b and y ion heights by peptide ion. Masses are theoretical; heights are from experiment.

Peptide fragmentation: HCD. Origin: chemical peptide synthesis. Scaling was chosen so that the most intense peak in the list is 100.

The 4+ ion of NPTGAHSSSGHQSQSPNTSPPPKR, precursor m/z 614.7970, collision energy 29
594.372   100 y5+ / 297.690   46 y5++ / 732.317   26 b15++ / 497.319   19 y4+
837.864   18 b17++ / 681.404   15 y6+ / 592.595   13 b18+++ / 581.255   12 b12++
715.346   11 y21+++ / 212.103   10 b2+ / 749.028   10 y22+++ / 341.206   7 y6++
578.268   7 b6+ / 782.452   7 y7+ / 888.388   6 b18++ / 931.904   6 b19++
558.912   5 b17+++ / 688.801   5 b14++ / 400.267   4 y3+ / 517.226   4 b11++
648.339   4 y12++ / 175.119   3 y1+ / 249.163   3 y4++ / 313.151   3 b3+
391.730   2 y7++ / 488.547   2 b15+++ / 520.898   2 b16+++ / 540.793   2 y10++
621.605   2 b19+++ / 672.660   2 y19+++ / 696.339   2 y20+++ / 712.368   2 y13++
780.843   2 b16++ / 781.379   2 y23+++ / 839.364   2 b9+ / 896.495   2 y8+
939.956   2 y18++ / 993.548   2 y9+ / 441.209   1 b5+ / 1033.445   1 b11+

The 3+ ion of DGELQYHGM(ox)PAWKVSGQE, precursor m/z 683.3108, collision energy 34
302.098   100 b3+ / 148.060   84 y1+ / 173.056   55 b2+ / 833.415   26 y7+
647.336   23 y6+ / 1001.505   20 y9+ / 415.182   11 b4+ / 671.814   11 y12++
519.241   9 y5+ / 817.375   8 y14++ / 1047.420   8 b9+ / 753.346   7 y13++
420.173   6 y4+ / 333.140   5 y3+ / 524.214   5 b9++ / 873.917   5 y15++
900.385   5 b8+ / 276.119   4 y2+ / 904.452   4 y8+ / 543.241   3 b5+

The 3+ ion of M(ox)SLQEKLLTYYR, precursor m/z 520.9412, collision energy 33
602.293   100 y4+ / 715.377   63 y5+ / 501.246   35 y3+ / 828.461   34 y6+
338.182   15 y2+ / 663.874   14 y10++ / 707.390   14 y11++ / 235.075   11 b2+
607.332   10 y9++ / 175.119   9 y1+ / 846.439   9 b7+ / 956.556   9 y7+
1085.599   9 y8+ / 348.159   8 b3+ / 478.782   6 y7++ / 605.260   6 b5+
476.217   4 b4+ / 543.303   4 y8++ / 733.355   4 b6+ / 301.650   3 y4++
251.126   2 y3++ / 423.723   2 b7++ / 1213.658   2 y9+

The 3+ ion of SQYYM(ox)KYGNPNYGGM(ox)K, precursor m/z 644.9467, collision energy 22
859.371   100 y14++ / 216.098   37 b2+ / 777.839   30 y13++ / 391.679   25 y7++
782.350   16 y7+ / 696.308   9 y12++ / 379.161   8 b3+ / 1151.483   8 b9+
576.245   6 b9++ / 622.790   5 y11++ / 408.191   3 y4+ / 571.254   3 y5+
953.415   3 y9+ / 448.700   2 y8++ / 519.224   2 b8++ / 685.297   2 y6+
689.260   2 b5+ / 1037.440   2 b8+

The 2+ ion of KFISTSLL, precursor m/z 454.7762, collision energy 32
132.102   100 y1+ / 664.366   56 b6+ / 245.186   28 y2+ / 777.451   24 b7+
389.255   17 b3+ / 476.287   15 b4+ / 577.334   9 b5+ / 276.171   5 b2+
332.218   2 y3+

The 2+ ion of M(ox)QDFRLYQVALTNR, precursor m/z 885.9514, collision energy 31
690.891   100 y11++ / 175.119   10 y1+ / 1077.605   7 y9+ / 574.331   6 y5+
748.404   6 y12++ / 964.521   6 y8+ / 801.458   4 y7+ / 812.434   4 y13++
503.294   3 y4+ / 599.290   3 b9++ / 673.399   3 y6+ / 1381.693   3 b11+
390.210   2 y3+ / 549.755   2 b8++ / 617.357   2 y10++ / 634.808   2 b10++
1098.504   2 b8+ / 1268.609   2 b10+ / 276.101   1 b2+ / 289.162   1 y2+
1197.572   1 b9+

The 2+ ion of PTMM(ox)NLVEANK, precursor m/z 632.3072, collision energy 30
461.235   100 y4+ / 1065.507   88 y9+ / 199.108   86 b2+ / 261.156   85 y2+
332.193   79 y3+ / 560.304   78 y5+ / 787.431   77 y7+ / 1166.554   70 y10+
704.311   54 b6+ / 147.113   51 y1+ / 673.388   42 y6+ / 803.379   36 b7+
934.466   32 y8+ / 477.184   26 b4+ / 932.422   23 b8+ / 583.781   20 y10++
533.257   19 y9++ / 1003.459   16 b9+ / 330.148   6 b3+ / 467.737   6 y8++
1117.502   4 b10+

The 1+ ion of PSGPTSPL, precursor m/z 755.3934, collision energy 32
229.155   100 y2+ / 527.246   90 b6+ / 514.287   34 y5+ / 571.309   33 y6+
440.214   30 b5+ / 316.187   27 y3+ / 242.114   24 b3+ / 185.092   20 b2+
624.299   11 b7+ / 339.166   10 b4+ / 658.341   9 y7+

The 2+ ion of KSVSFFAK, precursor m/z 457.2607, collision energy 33
785.419   100 y7+ / 147.113   38 y1+ / 698.387   30 y6+ / 599.319   28 y5+
218.150   23 y2+ / 549.303   17 b5+ / 365.218   16 y3+ / 512.287   11 y4+
767.409   11 b7+ / 696.372   7 b6+ / 216.134   5 b2+ / 315.203   3 b3+
393.213   1 y7++ / 402.235   1 b4+

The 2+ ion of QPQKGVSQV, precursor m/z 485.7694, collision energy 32
118.086   100 y1+ / 427.230   89 b8++ / 333.177   44 y3+ / 617.362   39 y6+
725.394   36 b7+ / 246.145   33 y2+ / 354.177   28 b3+ / 226.119   22 b2+
421.740   19 y8++ / 482.272   19 b4+ / 745.420   17 y7+ / 853.453   17 b8+
842.473   14 y8+ / 638.362   8 b6+ / 432.245   6 y4+ / 489.267   6 y5+
539.294   6 b5+ / 373.214   3 y7++

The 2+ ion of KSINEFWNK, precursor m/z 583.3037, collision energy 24
1037.505   100 y8+ / 905.452   34 b7+ / 950.473   34 y7+ / 147.113   31 y1+
261.156   29 y2+ / 1019.495   26 b8+ / 594.303   24 y4+ / 837.389   24 y6+
719.372   15 b6+ / 447.235   14 y3+ / 723.346   10 y5+ / 216.134   9 b2+
572.304   9 b5+ / 329.218   6 b3+

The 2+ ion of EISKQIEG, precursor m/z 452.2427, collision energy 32
586.320   100 b5+ / 243.134   68 b2+ / 661.352   64 y6+ / 458.261   19 b4+
446.225   17 y4+ / 699.404   17 b6+ / 205.082   11 y2+